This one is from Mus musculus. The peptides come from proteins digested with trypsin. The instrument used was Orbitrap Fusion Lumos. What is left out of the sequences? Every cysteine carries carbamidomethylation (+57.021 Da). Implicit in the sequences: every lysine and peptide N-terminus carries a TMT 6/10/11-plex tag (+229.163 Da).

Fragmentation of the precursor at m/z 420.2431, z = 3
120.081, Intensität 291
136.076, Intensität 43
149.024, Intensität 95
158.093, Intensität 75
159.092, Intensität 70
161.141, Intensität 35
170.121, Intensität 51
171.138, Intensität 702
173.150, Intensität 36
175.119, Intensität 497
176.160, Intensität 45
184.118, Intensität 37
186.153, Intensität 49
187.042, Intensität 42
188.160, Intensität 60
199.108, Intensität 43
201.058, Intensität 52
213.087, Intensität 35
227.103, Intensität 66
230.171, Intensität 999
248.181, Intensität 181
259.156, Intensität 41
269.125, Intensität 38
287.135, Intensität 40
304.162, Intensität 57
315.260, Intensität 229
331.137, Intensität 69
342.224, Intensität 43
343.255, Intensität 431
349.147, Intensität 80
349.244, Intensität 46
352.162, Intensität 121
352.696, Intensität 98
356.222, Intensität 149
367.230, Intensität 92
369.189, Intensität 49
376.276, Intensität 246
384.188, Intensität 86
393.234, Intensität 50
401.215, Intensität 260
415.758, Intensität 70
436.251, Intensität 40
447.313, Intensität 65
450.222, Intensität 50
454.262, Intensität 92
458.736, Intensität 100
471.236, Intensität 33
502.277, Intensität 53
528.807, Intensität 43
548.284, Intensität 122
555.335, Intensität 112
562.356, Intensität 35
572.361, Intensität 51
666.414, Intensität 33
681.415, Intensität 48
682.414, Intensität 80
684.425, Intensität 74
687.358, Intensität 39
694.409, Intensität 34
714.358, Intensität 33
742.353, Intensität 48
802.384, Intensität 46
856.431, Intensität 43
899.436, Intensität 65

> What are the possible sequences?
IPDRFPER - 0.99

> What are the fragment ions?
* 230.171 = intact tag
* 175.119 = y1
* 343.255 = b1
* 120.081 = imm(F)
* 401.215 = y3
* 315.260 = a1
* 356.222 = b4 2+
* 548.284 = y4
* 555.335 = b3
* 458.736 = y7 2+
* 352.696 = y5 2+
* 384.188 = y3-NH3
* 158.093 = y1-NH3
* 899.436 = y7-NH3
* 304.162 = y2
* 450.222 = y7-NH3 2+
* 369.189 = internal PDR
* 742.353 = internal PDRFPE
* 802.384 = y6-NH3
* 287.135 = y2-NH3
* 687.358 = y5-NH3
* 694.409 = b4-NH3

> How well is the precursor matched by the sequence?
The calculated m/z is 420.2417, so the error is +3.3 ppm.